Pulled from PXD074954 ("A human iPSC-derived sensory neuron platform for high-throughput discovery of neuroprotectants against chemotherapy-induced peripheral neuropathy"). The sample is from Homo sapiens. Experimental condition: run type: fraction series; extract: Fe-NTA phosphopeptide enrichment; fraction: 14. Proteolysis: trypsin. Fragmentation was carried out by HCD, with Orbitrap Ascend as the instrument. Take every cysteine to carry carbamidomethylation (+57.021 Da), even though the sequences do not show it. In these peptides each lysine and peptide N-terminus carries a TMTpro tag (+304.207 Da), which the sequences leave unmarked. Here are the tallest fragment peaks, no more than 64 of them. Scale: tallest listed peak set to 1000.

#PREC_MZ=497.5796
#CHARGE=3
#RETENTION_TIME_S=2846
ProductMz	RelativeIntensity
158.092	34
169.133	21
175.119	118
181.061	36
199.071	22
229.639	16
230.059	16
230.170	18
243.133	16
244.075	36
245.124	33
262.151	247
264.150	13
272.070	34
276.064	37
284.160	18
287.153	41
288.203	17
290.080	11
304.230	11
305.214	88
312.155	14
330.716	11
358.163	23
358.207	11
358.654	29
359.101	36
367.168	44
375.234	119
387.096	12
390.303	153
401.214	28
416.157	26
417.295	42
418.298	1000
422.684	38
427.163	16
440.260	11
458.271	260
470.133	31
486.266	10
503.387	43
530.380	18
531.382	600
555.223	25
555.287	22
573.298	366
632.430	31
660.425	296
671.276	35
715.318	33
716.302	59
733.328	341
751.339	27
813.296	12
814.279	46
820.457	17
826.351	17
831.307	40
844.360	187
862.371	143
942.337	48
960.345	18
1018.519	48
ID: LIECDT[Phospho]LSR
Confidence in the match: very high, 99%
Theoretical neutral mass: 1489.7172 Da
From protein: Rho GTPase-activating protein 21 (ARHGAP21, Q5T5U3)
Location: 1697-1705
Organism: Homo sapiens
Residues the ladder does not order: D5-T6
Peak assignments: y1-NH3 = 158.09 | y1 = 175.12 | y4-H3PO4²⁺ = 229.64 | IE internal = 243.13 | y2-NH3 = 245.12 | y2 = 262.15 | EC-H2O internal = 272.07 | CD internal = 276.06 | y5-H3PO4²⁺ = 287.15 | EC internal = 290.08 | tag ion = 305.21 | y3-NH3 = 358.21 | y6-H3PO4²⁺ = 367.17 | y3 = 375.23 | a1 = 390.30 | y6²⁺ = 416.16 | b1 = 418.30 | y4-H3PO4 = 458.27 | a2 = 503.39 | b2 = 531.38 | y5-H3PO4 = 573.30 | a3 = 632.43 | b3 = 660.43 | y5 = 671.28 | y6-H3PO4 = 733.33 | y6-H2O = 813.30 | y6-NH3 = 814.28 | b4 = 820.46 | y6 = 831.31 | y7-H3PO4 = 862.37 | y7-H2O = 942.34 | y7 = 960.35 | b6-H3PO4 = 1018.52